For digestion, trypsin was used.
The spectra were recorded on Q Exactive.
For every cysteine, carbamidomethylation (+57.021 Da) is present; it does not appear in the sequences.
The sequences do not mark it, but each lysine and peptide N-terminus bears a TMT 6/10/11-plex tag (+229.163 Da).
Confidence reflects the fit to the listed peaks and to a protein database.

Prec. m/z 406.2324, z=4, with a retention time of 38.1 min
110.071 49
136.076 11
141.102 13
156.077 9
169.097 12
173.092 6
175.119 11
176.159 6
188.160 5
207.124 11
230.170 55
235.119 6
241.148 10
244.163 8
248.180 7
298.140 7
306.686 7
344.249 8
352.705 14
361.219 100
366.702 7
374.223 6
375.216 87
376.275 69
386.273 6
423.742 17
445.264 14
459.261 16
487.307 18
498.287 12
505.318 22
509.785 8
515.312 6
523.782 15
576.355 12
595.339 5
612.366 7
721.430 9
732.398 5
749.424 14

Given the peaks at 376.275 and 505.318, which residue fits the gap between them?
A gap of 129.043 fits glutamate (E), residue mass 129.043.

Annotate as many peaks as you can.
110.071 H immonium, 141.102 int(PA-CO), 169.097 int(PA), 207.124 int(PH-CO), 230.170 whole tag, 235.119 int(PH), 298.140 int(PAE), 306.686 b3²⁺, 366.702 b4-NH3²⁺, 375.216 b4²⁺, 376.275 y1, 386.273 b1, 423.742 b5²⁺, 459.261 b6²⁺, 487.307 y2-H2O, 498.287 b2-NH3, 505.318 y2, 515.312 b2, 523.782 b7²⁺, 576.355 y3, 595.339 b3-NH3, 612.366 b3, 721.430 a4, 732.398 b4-NH3, 749.424 b4

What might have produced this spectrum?
1) REPHPAEAEK 99%

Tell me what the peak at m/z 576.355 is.
The signal at m/z 576.355 corresponds to y3, namely the last 3 residues (AEK), charge 1+.

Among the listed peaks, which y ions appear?
y1, y2 and y3.